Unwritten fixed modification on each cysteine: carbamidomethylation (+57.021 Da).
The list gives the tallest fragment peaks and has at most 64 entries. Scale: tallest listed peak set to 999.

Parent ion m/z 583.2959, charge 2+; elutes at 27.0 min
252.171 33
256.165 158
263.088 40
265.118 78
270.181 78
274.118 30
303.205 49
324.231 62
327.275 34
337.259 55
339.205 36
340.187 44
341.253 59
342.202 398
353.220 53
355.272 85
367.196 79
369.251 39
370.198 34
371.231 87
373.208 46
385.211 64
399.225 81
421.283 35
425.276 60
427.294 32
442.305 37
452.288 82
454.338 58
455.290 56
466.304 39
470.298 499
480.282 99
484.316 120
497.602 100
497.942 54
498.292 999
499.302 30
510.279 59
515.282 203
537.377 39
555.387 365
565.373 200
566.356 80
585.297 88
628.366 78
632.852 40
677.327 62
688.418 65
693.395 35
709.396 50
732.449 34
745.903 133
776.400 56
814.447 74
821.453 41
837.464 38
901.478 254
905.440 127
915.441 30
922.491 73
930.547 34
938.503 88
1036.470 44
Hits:
1. TYSWLPDGVK, medium
Interpreted peaks:
252.171 33 ?
256.165 158 ?
263.088 40 ?
265.118 78 b2
270.181 78 ?
274.118 30 ?
303.205 49 y3
324.231 62 ?
327.275 34 ?
337.259 55 ?
339.205 36 ?
340.187 44 ?
341.253 59 ?
342.202 398 ?
353.220 53 ?
355.272 85 ?
367.196 79 ?
369.251 39 ?
370.198 34 ?
371.231 87 ?
373.208 46 ?
385.211 64 ?
399.225 81 ?
421.283 35 ?
425.276 60 ?
427.294 32 ?
442.305 37 ?
452.288 82 ?
454.338 58 ?
455.290 56 ?
466.304 39 ?
470.298 499 ?
480.282 99 ?
484.316 120 ?
497.602 100 ?
497.942 54 ?
498.292 999 ?
499.302 30 ?
510.279 59 ?
515.282 203 y5
537.377 39 ?
555.387 365 ?
565.373 200 ?
566.356 80 ?
585.297 88 ?
628.366 78 y6
632.852 40 ?
677.327 62 ?
688.418 65 ?
693.395 35 ?
709.396 50 ?
732.449 34 ?
745.903 133 ?
776.400 56 ?
814.447 74 y7
821.453 41 ?
837.464 38 ?
901.478 254 y8
905.440 127 ?
915.441 30 ?
922.491 73 ?
930.547 34 ?
938.503 88 ?
1036.470 44 ?

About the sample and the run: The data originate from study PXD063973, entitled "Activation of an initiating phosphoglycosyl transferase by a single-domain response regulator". The sample under study is from Myxococcus xanthus DK 1622. Sample conditions: strain: DK1622 background; material: cells. The sample was digested using trypsin. Mass spectrometer Orbitrap Exploris 480, fragmentation HCD.